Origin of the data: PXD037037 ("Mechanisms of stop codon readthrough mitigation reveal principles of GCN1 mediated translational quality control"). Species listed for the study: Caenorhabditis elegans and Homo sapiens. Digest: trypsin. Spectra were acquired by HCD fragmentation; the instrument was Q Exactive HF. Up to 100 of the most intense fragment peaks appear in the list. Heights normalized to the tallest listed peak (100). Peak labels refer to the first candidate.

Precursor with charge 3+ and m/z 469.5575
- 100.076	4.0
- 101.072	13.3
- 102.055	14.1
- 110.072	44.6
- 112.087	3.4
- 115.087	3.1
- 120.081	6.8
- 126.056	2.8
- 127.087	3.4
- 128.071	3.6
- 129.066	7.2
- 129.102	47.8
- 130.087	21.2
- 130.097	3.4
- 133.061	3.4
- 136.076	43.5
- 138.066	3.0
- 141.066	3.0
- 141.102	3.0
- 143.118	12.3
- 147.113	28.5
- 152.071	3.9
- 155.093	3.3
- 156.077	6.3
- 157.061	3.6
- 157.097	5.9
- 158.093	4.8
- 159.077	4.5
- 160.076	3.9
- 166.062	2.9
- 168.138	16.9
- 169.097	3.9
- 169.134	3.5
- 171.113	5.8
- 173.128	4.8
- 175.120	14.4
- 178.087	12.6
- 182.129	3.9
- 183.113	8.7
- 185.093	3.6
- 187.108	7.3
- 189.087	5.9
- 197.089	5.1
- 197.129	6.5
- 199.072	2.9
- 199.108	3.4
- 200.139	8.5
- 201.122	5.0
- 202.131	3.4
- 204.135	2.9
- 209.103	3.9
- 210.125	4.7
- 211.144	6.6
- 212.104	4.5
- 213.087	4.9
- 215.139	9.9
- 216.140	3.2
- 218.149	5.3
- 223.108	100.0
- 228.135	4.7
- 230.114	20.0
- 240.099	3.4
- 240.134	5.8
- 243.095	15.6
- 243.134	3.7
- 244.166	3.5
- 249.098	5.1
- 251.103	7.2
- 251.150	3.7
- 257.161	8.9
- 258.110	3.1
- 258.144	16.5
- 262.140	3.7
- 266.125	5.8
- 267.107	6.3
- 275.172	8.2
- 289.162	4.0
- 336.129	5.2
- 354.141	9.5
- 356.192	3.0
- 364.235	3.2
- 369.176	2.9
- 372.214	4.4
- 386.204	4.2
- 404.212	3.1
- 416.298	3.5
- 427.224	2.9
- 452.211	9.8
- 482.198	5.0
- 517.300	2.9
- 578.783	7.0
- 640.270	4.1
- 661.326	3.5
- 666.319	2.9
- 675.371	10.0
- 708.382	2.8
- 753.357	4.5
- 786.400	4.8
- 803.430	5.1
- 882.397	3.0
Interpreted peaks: 101.07 (Imm-Q) | 102.06 (Imm-E) | 110.07 (Imm-H) | 129.10 (y1-H2O) | 130.09 (y1-NH3) | 136.08 (Imm-Y) | 147.11 (y1) | 223.11 (a2) | 251.10 (b2) | 257.16 (y2-H2O) | 258.14 (y2-NH3) | 275.17 (y2) | 336.13 (SEH-H2O internal) | 354.14 (SEH internal) | 386.20 (y3-H2O) | 404.21 (y3) | 482.20 (SEHQ internal) | 517.30 (y4) | 578.78 (y10++) | 675.37 (y6) | 786.40 (y7-NH3) | 803.43 (y7)
Match: SYSEHQSALEQK
Certainty: 99%
PTMs: none
Elemental formula: C59H91N17O23
Theoretical neutral mass: 1405.6474 Da
Error: +2.3 ppm
Intensity explained: 50%
Bond coverage: 7 of 11
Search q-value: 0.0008
From protein: Acetylcholine receptor-like protein cup-4 (cup-4, P34271)
Position in protein: 43-54
Order not shown by the fragments: S1-Y2, S3-H5, S7-A8